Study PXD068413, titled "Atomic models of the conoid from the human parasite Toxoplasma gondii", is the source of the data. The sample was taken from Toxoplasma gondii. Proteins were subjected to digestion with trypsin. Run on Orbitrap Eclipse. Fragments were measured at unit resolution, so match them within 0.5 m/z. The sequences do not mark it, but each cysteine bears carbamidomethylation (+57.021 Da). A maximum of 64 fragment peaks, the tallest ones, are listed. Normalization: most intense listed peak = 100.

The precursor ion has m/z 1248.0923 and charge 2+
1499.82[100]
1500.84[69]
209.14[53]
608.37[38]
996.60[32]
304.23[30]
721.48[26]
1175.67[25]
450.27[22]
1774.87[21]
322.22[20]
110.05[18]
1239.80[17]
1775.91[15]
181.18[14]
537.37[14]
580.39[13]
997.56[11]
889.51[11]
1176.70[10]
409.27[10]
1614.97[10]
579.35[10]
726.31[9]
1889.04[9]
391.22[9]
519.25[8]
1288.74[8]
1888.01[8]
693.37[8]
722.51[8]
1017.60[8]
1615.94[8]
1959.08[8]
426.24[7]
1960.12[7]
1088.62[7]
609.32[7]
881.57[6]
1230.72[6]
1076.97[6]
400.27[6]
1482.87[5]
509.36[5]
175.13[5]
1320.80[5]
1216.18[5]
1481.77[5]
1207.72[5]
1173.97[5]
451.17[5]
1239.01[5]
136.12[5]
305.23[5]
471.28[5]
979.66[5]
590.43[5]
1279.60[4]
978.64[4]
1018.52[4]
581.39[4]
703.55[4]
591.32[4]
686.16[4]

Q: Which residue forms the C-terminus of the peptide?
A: Arginine (R)

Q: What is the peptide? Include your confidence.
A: {"HALSQAICDPNISAQYFEGAFR": "99%"}

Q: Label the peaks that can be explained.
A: 175.13 is y1 | 450.27 is y4 | 579.35 is y5 | 726.31 is y6 | 889.51 is y7 | 1017.60 is y8 | 1088.62 is y9 | 1175.67 is y10 | 1288.74 is y11 | 1499.82 is y13 | 1614.97 is y14 | 1774.87 is y15 | 1888.01 is y16 | 1959.08 is y17 | 209.14 is b2 | 409.27 is b4 | 537.37 is b5 | 608.37 is b6 | 721.48 is b7 | 881.57 is b8 | 996.60 is b9 | 1207.72 is b11 | 1320.80 is b12 | 1481.77 is y13-H2O | 1482.87 is y13-NH3 | 391.22 is b4-H2O | 519.25 is b5-H2O | 590.43 is b6-H2O | 703.55 is b7-H2O | 978.64 is b9-H2O | 181.18 is a2 | 509.36 is a5 | 580.39 is a6 | 304.23 is b3-H2O or y2-H2O | 322.22 is y2 or b3 | 136.12 is immonium Y | 451.17 is y4 isotope | 609.32 is b6 isotope | 722.51 is b7 isotope | 997.56 is b9 isotope | 1018.52 is y8 isotope | 1176.70 is y10 isotope | 1500.84 is y13 isotope | 1615.94 is y14 isotope | 1775.91 is y15 isotope | 1889.04 is y16 isotope | 1960.12 is y17 isotope

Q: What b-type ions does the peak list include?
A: b2, b4, b5, b6, b7, b8, b9, b11 and b12.

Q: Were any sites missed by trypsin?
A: No missed sites.